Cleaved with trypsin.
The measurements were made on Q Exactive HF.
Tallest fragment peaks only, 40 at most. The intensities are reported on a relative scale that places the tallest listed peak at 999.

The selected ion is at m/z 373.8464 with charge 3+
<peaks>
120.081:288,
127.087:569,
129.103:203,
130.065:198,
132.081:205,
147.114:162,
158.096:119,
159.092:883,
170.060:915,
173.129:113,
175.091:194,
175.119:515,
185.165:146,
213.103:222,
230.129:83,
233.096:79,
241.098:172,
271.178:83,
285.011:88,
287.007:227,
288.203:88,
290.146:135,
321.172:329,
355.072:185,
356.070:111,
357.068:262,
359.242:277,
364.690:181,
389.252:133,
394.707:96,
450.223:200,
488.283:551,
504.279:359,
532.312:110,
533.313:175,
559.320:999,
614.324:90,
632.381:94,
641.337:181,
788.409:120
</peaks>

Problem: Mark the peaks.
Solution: 120.081 imm. F; 175.091 a2+; 175.119 y1+; 271.178 y2-NH3+; 288.203 y2+; 321.172 y5++; 389.252 y3+; 394.707 y6++; 450.223 y7-H2O++; 504.279 y4+; 641.337 y5+; 788.409 y6+

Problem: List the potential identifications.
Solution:
  AMEFHDTLR: 99%

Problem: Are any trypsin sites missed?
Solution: Missed sites: 0.

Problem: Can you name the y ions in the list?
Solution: y1, y2, y3, y4, y5 and y6.